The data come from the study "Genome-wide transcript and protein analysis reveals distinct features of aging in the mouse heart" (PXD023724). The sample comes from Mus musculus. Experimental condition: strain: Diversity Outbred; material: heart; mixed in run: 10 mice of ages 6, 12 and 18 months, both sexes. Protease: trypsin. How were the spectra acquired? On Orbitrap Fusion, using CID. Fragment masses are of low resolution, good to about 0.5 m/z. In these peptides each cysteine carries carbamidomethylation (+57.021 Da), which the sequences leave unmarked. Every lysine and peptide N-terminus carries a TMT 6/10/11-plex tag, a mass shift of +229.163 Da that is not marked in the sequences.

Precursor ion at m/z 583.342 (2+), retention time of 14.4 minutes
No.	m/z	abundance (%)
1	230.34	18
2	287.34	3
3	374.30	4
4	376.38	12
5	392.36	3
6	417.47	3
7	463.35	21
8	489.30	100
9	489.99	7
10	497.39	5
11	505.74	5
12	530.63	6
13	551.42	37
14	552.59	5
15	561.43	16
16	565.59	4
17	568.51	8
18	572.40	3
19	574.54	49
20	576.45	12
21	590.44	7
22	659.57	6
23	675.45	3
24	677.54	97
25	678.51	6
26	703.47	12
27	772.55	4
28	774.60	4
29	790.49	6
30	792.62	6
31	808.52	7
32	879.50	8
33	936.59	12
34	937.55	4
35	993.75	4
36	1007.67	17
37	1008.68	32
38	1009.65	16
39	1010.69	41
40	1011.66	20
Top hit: GSDTISK (confidence 99%)
Molecular formula: C44[13C]8H90N10[15N]2O17
Calculated monoisotopic mass: 1164.6756 Da
Bonds covered: 6 of 6
From protein: Endothelial cell-selective adhesion molecule (Esam, Q925F2)
Position in protein: 303-309
Organism: Mus musculus
Observed mass: 1164.669 Da
Order taken from the database: none
Peaks accounted for:
  489.30 b3
  677.54 y4
  574.54 precursor-18^2
  463.35 y2
  376.38 y1
  576.45 y3
  703.47 b5
  879.50 y6
  590.44 b4
  790.49 b6
  678.51 y4 isotope
  792.62 y5
  659.57 y4-18
  774.60 y5-18
  374.30 b2
  772.55 b6-18
  287.34 b1
  572.40 b4-18
  675.45 a5